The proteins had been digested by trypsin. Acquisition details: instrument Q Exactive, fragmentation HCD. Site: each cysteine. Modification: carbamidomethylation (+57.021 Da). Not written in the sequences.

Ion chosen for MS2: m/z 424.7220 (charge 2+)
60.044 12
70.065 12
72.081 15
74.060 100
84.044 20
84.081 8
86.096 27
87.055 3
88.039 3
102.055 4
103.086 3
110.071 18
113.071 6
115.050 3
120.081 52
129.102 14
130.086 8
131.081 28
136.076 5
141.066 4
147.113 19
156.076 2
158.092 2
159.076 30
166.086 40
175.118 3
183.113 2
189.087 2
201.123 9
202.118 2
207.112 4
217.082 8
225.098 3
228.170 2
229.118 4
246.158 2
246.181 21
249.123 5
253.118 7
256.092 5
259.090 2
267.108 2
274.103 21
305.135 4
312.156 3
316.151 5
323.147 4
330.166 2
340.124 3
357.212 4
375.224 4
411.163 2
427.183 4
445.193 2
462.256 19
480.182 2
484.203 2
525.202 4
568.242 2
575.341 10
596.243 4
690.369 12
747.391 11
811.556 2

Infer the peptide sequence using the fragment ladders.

The 2+ precursor ion, m/z 424.7220, has neutral mass 847.429 Da.

y fragments, read from the C-terminus, starting with one water and one proton (19.018):
y1 147.113: +128.095 = K
y2 246.181: +99.068 = V
y3 375.224: +129.043 = E
y4 462.256: +87.032 = S
y5 575.341: +113.085 = L/I
y6 690.369: +115.028 = D
y7 747.391: +57.022 = G
Remainder from the last y ion to MH+: 101.05 = T

b series, reading in from the N-terminus, initial value a proton (1.007):
b2 159.076: +158.069 = a gap consistent with A + S, or G + T
b3 274.103: +115.027 = D

The matching sequence is TGDISEVK, which has a calculated mass of 847.429 Da. The masses do not tell L from I, so that choice is not read from the ladders.

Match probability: 99%
Peak annotations:
mz,ion
147.113,y1
246.181,y2
375.224,y3
462.256,y4
575.341,y5
690.369,y6
747.391,y7
159.076,b2
274.103,b3
129.102,y1-H2O
130.086,y1-NH3
228.170,y2-H2O
357.212,y3-H2O
141.066,b2-H2O
256.092,b3-H2O
74.060,a1
131.081,a2
183.113,IS-H2O internal
189.087,SE-CO internal
201.123,IS internal
217.082,SE internal
229.118,DI internal
312.156,ISE-H2O internal
316.151,DIS internal
330.166,ISE internal
445.193,DISE internal
60.044,imm S
72.081,imm V
84.044,imm E-H2O
84.081,imm K-NH3
86.096,imm L/I
88.039,imm D
102.055,imm E